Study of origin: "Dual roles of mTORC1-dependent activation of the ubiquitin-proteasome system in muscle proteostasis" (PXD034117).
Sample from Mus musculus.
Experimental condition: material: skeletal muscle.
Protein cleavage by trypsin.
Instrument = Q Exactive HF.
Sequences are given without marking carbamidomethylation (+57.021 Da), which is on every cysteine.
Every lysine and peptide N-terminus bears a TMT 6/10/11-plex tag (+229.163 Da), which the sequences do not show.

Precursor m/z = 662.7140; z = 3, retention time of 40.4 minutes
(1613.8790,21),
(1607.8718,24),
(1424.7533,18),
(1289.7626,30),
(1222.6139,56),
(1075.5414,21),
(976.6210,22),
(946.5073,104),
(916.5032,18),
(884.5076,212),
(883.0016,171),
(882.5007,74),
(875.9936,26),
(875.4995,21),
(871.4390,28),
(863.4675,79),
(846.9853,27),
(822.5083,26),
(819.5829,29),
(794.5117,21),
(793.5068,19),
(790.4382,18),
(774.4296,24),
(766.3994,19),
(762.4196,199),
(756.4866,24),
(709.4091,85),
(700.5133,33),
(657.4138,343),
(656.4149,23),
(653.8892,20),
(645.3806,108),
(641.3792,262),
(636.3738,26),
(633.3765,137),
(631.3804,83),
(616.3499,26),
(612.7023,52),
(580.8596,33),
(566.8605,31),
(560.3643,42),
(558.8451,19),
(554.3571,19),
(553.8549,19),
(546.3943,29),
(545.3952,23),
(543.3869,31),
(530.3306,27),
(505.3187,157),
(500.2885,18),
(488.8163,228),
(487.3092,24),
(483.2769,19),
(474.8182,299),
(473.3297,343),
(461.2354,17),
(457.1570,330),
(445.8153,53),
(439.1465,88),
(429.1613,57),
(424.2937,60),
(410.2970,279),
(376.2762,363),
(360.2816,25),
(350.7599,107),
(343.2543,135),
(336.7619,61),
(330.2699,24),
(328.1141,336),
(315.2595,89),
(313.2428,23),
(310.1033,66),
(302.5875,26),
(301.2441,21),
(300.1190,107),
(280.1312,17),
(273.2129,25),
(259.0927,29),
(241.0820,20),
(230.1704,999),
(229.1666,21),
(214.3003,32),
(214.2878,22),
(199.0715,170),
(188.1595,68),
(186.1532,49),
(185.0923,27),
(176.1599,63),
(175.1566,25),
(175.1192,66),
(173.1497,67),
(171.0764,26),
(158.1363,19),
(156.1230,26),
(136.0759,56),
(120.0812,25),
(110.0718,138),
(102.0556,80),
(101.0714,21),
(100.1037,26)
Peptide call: LKFEM[Oxidation]TEQEK
Assignment confidence: 99%
Runners-up: none in contention
Elemental formula: C80[13C]12H151N16[15N]3O26S | Monoisotopic mass: 1985.1112 Da | Mass error: +4.5 ppm | Bond coverage: 9 of 9 | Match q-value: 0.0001 | Protein match: Sarcolemmal membrane-associated protein (Slmap, Q3URD3) | Residues: 783-792 | Species: Mus musculus | Stretches of unproven order: none
Peak labels: 101.0714 [imm. Q], 102.0556 [imm. E], 120.0812 [imm. F], 230.1704 [whole tag], 315.2595 [a1], 343.2543 [b1], 350.7599 [b2++], 376.2762 [y1], 424.2937 [b3++], 487.3092 [y2-H2O], 488.8163 [b4++], 505.3187 [y2], 616.3499 [y3-NH3], 633.3765 [y3], 641.3792 [precursor-CH4SO+++], 700.5133 [b2], 762.4196 [y4], 819.5829 [a3], 863.4675 [y5], 946.5073 [y6-CH4SO], 976.6210 [b4], 1075.5414 [y7-CH4SO], 1222.6139 [y8-CH4SO]